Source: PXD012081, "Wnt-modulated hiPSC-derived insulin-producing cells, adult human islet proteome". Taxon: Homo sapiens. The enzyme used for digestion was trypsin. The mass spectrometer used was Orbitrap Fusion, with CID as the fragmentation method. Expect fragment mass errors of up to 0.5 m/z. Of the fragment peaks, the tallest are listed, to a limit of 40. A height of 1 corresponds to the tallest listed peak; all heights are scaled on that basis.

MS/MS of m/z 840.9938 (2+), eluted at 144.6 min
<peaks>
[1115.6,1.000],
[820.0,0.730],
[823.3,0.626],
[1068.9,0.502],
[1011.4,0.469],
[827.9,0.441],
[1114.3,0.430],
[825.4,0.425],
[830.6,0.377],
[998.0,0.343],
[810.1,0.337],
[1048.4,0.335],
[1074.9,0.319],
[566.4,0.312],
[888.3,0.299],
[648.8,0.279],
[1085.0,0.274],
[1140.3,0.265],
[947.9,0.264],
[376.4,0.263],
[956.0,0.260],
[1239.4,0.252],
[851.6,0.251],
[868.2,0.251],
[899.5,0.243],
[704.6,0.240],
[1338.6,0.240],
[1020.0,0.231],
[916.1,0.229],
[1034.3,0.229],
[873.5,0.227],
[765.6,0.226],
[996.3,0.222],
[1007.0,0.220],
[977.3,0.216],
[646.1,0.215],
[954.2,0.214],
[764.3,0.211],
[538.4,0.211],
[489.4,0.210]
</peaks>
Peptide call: (tmt)-LVVEC(cam)FSQLK(tmt) (0.99)
Mods: a TMT 6/10/11-plex tag on the N-terminus, carbamidomethylation on C5 and a TMT 6/10/11-plex tag on K10 | Chemical formula: C71[13C]8H131N15[15N]2O20S | Calculated mass: 1679.9686 Da | Precursor mass error: +2.6 ppm | Bond coverage: 8 of 9 | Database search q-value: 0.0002 | Species: Homo sapiens | Observed mass: 1679.973 Da | Residues whose order the peaks leave open: S7-Q8
Peak annotations: 376.4 = y1 | 489.4 = y2 | 704.6 = y4 | 851.6 = y5 | 1011.4 = y6 | 1140.3 = y7 | 1239.4 = y8 | 1338.6 = y9 | 830.6 = b5 | 977.3 = b6